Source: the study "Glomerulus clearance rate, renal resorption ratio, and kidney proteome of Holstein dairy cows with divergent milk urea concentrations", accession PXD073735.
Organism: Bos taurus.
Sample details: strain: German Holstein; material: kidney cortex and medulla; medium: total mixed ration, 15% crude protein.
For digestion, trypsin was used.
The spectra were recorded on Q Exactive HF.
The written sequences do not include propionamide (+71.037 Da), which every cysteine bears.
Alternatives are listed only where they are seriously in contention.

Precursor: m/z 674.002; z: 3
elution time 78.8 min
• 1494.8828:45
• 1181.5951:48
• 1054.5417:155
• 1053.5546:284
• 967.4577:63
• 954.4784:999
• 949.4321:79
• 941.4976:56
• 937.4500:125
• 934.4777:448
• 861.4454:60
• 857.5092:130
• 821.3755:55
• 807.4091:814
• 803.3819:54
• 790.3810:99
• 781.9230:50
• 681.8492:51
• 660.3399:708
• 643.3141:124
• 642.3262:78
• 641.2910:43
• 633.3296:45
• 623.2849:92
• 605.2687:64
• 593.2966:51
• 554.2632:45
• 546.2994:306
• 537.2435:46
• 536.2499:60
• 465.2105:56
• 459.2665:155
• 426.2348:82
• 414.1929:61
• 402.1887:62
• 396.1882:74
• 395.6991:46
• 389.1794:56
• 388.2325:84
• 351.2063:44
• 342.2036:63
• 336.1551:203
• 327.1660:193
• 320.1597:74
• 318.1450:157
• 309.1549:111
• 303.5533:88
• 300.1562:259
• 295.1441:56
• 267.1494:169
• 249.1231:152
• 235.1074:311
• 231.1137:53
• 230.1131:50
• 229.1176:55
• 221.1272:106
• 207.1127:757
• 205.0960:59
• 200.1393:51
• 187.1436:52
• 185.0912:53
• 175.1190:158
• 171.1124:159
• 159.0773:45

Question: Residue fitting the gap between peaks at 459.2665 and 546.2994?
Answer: The spacing comes out at 87.0329. That corresponds to serine (S), residue mass 87.0320.

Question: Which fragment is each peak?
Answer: 175.1190 y1 +R, 388.2325 y3 +NV, 459.2665 y4 +A, 546.2994 y5 +S, 660.3399 y6 +N, 807.4091 y7 +F, 954.4784 y8 +F, 1053.5546 y9 +V, 1181.5951 y10 +Q, 235.1074 b2 +SF, 336.1551 b3 +T, 554.2632 b5 +FA, 641.2910 b6 +S, 967.4577 b9 +PTQ, 642.3262 y6-H2O, 643.3141 y6-NH3, 790.3810 y7-NH3, 395.6991 y7-NH3++, 937.4500 y8-NH3, 681.8492 y12-NH3++, 318.1450 b3-H2O, 465.2105 b4-H2O, 536.2499 b5-H2O, 623.2849 b6-H2O, 821.3755 b8-H2O, 949.4321 b9-H2O, 207.1127 a2, 159.0773 int AS, 185.0912 int SP, 221.1272 int FT-CO, 230.1131 int TQ, 231.1137 int FT-H2O, 249.1231 int FT, 267.1494 int FF-CO, 295.1441 int FF, 309.1549 int PTQ-H2O, 320.1597 int TFA, 327.1660 int PTQ, 396.1882 int FTF, 426.2348 int PTQV

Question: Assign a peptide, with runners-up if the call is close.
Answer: SFTFASPTQVFFNSANVR
Match confidence: 99%
Runners-up: n/a

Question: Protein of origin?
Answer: ATP synthase F(1) complex subunit delta, mitochondrial (ATP5F1D, P05630), residues 39 to 56.